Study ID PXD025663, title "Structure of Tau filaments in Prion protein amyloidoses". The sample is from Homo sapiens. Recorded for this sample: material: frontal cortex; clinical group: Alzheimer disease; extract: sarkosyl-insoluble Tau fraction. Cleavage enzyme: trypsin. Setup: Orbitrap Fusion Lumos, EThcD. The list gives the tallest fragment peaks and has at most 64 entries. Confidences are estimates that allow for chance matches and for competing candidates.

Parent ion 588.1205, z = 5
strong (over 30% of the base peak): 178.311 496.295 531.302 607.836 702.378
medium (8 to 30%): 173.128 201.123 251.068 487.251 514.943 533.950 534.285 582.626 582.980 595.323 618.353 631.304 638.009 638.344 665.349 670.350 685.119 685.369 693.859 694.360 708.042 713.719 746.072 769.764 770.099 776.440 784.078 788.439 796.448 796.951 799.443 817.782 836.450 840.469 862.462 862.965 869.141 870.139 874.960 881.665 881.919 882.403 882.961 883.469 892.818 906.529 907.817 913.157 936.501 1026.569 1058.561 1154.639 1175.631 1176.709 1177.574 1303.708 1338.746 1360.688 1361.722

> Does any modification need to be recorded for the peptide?
No, none.

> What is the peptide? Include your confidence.
TVDGPSGKLWRDGRGALQNIIPASTGAAK
Assignment confidence: 0.99
Next best: none in contention

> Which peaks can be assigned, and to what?
173.128 a2+, 201.123 b2+, 487.251 c5+, 514.943 c14+++, 533.950 c15+++, 534.285 y6+, 595.323 c17+++, 607.836 c11++, 631.304 c7+, 638.009 c18+++, 638.344 c18+++ isotope, 665.349 c12++, 670.350 b19+++, 693.859 c13++, 694.360 c13++ isotope, 702.378 y8+, 708.042 b20+++, 713.719 c20+++, 769.764 z22+++, 770.099 z22+++ isotope, 776.440 z16++, 799.443 z9+, 817.782 z24+++, 836.450 c24+++, 862.462 z18++, 862.965 z18++ isotope, 869.141 z26+++, 870.139 c25+++, 874.960 b17-H2O++, 883.469 b26+++, 936.501 c28+++, 1026.569 z11+, 1058.561 c10+, 1338.746 z14+

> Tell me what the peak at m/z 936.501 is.
That peak, m/z 936.501, is c28+++: the first 28 residues (TVDGPSGKLWRDGRGALQNIIPASTGAA), charge 3+.

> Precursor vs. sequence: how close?
Since the calculated m/z is 588.1198, the error works out to +1.1 ppm.

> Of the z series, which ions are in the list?
z9, z11, z14, z16, z18, z22, z24 and z26.

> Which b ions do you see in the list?
b2, b19, b20 and b26.